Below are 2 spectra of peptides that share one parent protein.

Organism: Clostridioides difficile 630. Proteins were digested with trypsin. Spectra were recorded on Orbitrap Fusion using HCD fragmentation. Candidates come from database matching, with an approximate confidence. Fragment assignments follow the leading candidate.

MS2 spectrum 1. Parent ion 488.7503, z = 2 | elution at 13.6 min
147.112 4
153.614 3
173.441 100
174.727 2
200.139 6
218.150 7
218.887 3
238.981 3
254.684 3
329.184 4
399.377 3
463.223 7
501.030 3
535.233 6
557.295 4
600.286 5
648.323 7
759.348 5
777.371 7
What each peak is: y1 at 147.112 | y2 at 218.150 | y5 at 535.233 | y6 at 648.323 | y7 at 777.371 | b2 at 200.139 | b3 at 329.184 | b7 at 759.348
ID: AKEISDDAK
ID confidence: 0.99

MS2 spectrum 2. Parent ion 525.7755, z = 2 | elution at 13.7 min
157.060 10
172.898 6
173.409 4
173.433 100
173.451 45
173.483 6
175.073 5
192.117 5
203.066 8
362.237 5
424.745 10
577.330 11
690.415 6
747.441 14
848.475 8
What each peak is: y3 at 362.237 | y5 at 577.330 | y6 at 690.415 | y7 at 747.441 | y8 at 848.475 | y8++ at 424.745 | b2 at 203.066 | a2 at 175.073
ID: SDTGINTSKK
ID confidence: 0.99

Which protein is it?
Precursor of the S-layer proteins (slpA, Q183M8).

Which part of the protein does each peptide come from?
SDTGINTSKK (471-480), AKEISDDAK (567-575).

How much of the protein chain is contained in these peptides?
The covered part amounts to 19 of 719 residues (3%).